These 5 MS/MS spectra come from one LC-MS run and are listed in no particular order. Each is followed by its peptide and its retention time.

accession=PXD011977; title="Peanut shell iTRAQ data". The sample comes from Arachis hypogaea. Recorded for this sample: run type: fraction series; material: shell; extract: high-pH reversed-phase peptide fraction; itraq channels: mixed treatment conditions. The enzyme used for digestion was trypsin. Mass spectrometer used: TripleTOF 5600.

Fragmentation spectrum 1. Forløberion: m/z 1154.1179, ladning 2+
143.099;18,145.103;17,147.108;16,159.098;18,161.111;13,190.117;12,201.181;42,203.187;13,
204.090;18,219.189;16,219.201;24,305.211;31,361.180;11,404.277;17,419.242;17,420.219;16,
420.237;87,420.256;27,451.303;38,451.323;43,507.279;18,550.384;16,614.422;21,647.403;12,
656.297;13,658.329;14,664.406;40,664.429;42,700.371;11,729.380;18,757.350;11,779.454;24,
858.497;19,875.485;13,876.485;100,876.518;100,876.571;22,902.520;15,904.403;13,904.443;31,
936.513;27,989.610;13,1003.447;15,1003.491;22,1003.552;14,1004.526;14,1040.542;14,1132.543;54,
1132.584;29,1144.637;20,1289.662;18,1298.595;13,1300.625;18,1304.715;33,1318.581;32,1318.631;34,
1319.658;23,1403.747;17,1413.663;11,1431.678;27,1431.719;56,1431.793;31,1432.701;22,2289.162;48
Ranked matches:
1. (+304.21)-N(+0.98)SSYFVEWIPN(+0.98)NVK(+304.21), probability 0.99
Peak annotations:
451.323 y1
550.384 y2
664.429 y3
779.454 y4
876.518 y5
989.610 y6
1304.715 y8
420.237 b1
507.279 b2
904.443 b5
1003.491 b6
1132.543 b7
1318.631 b8
1431.719 b9
647.403 y3-17
1300.625 b8-18
305.211 intact tag
Recorded at 42.6 min

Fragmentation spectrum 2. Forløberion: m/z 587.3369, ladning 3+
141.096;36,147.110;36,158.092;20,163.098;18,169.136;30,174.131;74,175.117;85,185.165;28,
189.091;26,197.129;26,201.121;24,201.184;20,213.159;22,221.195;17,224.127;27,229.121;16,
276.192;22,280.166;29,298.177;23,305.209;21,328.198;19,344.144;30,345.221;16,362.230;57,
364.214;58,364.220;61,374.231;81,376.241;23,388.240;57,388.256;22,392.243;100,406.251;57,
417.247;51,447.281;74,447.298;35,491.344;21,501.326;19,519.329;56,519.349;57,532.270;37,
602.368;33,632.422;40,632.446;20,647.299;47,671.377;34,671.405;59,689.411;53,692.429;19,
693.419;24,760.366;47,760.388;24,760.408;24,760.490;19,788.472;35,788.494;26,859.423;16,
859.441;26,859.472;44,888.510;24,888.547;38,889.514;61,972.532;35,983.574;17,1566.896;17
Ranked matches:
1. (+304.21)-SPLSVIVLDDIER, probability 0.99
Peak annotations:
175.117 y1
417.247 y3
532.270 y4
647.299 y5
760.388 y6
859.441 y7
972.532 y8
392.243 b1
689.411 b4
788.472 b5
158.092 y1-17
671.405 b4-18
280.166 int PLS-18
298.177 int PLS
344.144 int LDD
305.209 intact tag
Recorded at 48.0 min

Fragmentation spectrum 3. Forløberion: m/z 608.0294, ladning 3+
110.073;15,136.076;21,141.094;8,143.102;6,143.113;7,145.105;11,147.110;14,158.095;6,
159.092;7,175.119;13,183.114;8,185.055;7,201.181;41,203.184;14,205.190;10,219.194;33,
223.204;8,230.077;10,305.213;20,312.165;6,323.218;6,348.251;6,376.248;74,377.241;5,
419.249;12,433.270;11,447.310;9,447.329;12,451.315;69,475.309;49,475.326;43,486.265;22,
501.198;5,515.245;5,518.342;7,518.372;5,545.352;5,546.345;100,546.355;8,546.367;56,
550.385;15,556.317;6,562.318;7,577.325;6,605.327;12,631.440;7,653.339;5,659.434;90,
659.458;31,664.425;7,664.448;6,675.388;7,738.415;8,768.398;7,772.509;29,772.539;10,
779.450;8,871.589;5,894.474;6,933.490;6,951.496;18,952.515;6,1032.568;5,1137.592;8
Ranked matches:
1. (+304.21)-AVALIVGDN(+0.98)NVK(+304.21), probability 0.95
Peak annotations:
451.315 y1
550.385 y2
664.425 y3
779.450 y4
894.474 y5
951.496 y6
376.248 b1
475.309 b2
546.355 b3
659.434 b4
772.509 b5
871.589 b6
933.490 y6-18
1032.568 y7-18
348.251 a1
447.329 a2
631.440 a4
305.213 intact tag
Recorded at 26.8 min

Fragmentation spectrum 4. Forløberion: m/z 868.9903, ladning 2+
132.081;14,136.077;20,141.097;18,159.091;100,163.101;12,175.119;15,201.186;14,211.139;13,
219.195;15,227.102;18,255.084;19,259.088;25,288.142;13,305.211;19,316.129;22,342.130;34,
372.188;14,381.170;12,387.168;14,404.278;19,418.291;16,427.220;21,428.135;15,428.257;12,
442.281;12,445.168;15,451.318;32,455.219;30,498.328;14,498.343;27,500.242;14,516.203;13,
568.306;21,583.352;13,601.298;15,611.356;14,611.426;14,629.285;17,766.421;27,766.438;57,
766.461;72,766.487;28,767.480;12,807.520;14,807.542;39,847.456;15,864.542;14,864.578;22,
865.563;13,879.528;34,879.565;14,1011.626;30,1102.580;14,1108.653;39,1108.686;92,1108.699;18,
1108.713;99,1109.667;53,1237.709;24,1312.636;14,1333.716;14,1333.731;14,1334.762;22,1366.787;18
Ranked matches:
1. IAWEEPFGPVLPLIR, probability 0.99
Peak annotations:
175.119 y1
498.343 y4
611.426 y5
807.542 y7
404.278 y7^2+
864.578 y8
1011.626 y9
1108.686 y10
1237.709 y11
1366.787 y12
500.242 b4
629.285 b5
601.298 a5
387.168 int AWE
445.168 int WEE
611.356 int PFGPVL
159.091 immonium W
Recorded at 55.9 min

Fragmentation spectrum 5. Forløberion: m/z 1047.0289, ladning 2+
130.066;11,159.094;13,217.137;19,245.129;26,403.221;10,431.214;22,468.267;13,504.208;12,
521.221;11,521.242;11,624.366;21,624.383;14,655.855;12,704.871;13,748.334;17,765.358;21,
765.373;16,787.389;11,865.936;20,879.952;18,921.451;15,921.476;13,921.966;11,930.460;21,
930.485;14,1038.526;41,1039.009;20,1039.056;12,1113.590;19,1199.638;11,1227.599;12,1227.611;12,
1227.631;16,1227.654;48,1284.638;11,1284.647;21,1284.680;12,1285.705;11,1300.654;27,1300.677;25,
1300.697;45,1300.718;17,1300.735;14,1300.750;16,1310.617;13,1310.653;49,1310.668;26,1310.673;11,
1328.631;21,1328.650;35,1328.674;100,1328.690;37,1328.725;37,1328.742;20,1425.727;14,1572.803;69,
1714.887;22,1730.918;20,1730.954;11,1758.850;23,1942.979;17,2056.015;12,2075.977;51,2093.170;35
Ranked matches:
1. (+304.21)-YRPSSAFNTPFWTTN, probability 0.99
Peak annotations:
521.242 y4
765.358 y6
624.383 b2
1113.590 b7
1227.631 b8
1328.690 b9
1425.727 b10
1572.803 b11
879.952 b12^2+
930.485 b13^2+
504.208 y4-17
748.334 y6-17
1310.673 b9-18
655.855 b9-18^2+
704.871 b10-17^2+
921.476 b13-18^2+
921.966 b13-17^2+
1942.979 b14-18
1300.697 a9
1038.526 precursor-17^2+
159.094 immonium W
Recorded at 34.0 min